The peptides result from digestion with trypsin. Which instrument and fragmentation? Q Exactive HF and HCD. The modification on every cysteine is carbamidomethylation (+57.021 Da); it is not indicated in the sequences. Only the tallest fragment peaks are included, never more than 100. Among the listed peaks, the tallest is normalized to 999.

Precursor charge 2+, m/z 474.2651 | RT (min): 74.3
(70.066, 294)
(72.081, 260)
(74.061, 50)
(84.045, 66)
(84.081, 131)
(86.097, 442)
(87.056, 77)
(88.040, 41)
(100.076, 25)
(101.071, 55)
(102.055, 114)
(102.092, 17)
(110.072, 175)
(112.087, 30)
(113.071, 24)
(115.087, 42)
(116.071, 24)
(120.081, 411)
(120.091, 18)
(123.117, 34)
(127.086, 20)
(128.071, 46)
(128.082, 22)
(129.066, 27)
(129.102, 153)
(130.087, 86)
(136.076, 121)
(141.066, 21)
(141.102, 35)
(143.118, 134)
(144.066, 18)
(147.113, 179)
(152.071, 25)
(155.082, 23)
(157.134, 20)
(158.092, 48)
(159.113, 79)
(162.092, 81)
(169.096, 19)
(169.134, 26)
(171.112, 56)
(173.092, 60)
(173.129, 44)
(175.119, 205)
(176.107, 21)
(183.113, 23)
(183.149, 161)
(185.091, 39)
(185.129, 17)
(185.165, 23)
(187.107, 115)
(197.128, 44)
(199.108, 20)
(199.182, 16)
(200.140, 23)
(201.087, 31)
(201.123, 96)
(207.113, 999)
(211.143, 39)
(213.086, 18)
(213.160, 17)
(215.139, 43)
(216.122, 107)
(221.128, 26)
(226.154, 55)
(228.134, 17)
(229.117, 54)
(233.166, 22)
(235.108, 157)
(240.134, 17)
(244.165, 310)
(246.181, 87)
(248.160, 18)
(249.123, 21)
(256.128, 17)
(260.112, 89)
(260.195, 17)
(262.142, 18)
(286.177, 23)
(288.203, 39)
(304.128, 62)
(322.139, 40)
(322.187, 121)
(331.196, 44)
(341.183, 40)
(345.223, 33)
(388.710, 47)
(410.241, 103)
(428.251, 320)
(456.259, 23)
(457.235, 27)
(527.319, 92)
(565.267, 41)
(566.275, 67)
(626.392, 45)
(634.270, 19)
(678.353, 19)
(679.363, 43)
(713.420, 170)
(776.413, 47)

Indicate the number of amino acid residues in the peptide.
9 amino acid residues.

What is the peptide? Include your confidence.
SFSVVPSPK, near certain, 99%

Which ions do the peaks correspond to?
147.113 (y1), 244.165 (y2), 331.196 (y3), 428.251 (y4), 527.319 (y5), 626.392 (y6), 713.420 (y7), 235.108 (b2), 322.139 (b3), 129.102 (y1-H2O), 130.087 (y1-NH3), 226.154 (y2-H2O), 410.241 (y4-H2O), 304.128 (b3-H2O), 207.113 (a2), 159.113 (int SV-CO), 169.096 (int SV-H2O), 169.134 (int VP-CO), 185.091 (int PS), 187.107 (int SV), 197.128 (int VP), 286.177 (int SVV), 70.066 (immonium P), 72.081 (immonium V), 84.081 (immonium K-NH3), 120.081 (immonium F)

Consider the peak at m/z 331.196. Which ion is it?
The peak at m/z 331.196 comes from y3, that is, the last 3 residues (SPK), charge 1+.

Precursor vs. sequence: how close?
The calculated m/z is 474.2635, so the error is +3.4 ppm.

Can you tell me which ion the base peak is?
The peak at m/z 207.113 comes from a2, that is, the first 2 residues (SF), charge 1+, minus CO.